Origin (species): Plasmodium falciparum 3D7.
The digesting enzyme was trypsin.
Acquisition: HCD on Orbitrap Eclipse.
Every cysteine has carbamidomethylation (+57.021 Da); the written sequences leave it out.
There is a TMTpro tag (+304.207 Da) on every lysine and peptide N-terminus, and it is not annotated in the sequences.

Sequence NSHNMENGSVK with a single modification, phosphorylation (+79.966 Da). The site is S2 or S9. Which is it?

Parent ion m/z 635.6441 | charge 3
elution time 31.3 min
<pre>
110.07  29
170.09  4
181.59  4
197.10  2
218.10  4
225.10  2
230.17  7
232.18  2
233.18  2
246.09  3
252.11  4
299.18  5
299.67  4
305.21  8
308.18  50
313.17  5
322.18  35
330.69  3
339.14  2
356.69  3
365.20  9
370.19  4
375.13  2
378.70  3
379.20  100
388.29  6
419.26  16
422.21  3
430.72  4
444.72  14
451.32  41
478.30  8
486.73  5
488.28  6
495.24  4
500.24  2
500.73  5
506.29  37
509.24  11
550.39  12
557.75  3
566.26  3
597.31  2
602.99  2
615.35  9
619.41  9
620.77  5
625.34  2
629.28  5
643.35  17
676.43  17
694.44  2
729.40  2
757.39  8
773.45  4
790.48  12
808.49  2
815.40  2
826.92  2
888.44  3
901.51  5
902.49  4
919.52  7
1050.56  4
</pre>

With the modification on S9 there is a fit to b3(2+) at 322.18, b4(2+) at 379.20 and b2 at 506.29; with it on S2 there is not. The peptide is NSHNMENGS[Phospho]VK, with the modification on S9.

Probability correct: 0.99
Assignments: 451.32: y1, 550.39: y2, 419.26: b1, 506.29: b2, 643.35: b3, 322.18: b3(2+), 757.39: b4, 379.20: b4(2+), 888.44: b5, 444.72: b5(2+), 509.24: b6(2+), 566.26: b7(2+), 619.41: y3-H3PO4, 676.43: y4-H3PO4, 378.70: y4-H2O(2+), 790.48: y5-H3PO4, 919.52: y6-H3PO4, 1050.56: y7-H3PO4, 488.28: b2-H2O, 625.34: b3-H2O, 313.17: b3-H2O(2+), 370.19: b4-H2O(2+), 500.24: b6-H2O(2+), 500.73: b6-NH3(2+), 557.75: b7-NH3(2+), 629.28: b9-H3PO4(2+), 478.30: a2, 615.35: a3, 729.40: a4, 602.99: precursor-H3PO4(3+), 197.10: internal SH-CO, 218.10: internal NM-CO, 225.10: internal SH, 246.09: internal NM, 252.11: internal HN, 339.14: internal SHN, 375.13: internal NME, 110.07: imm. H, 305.21: tag ion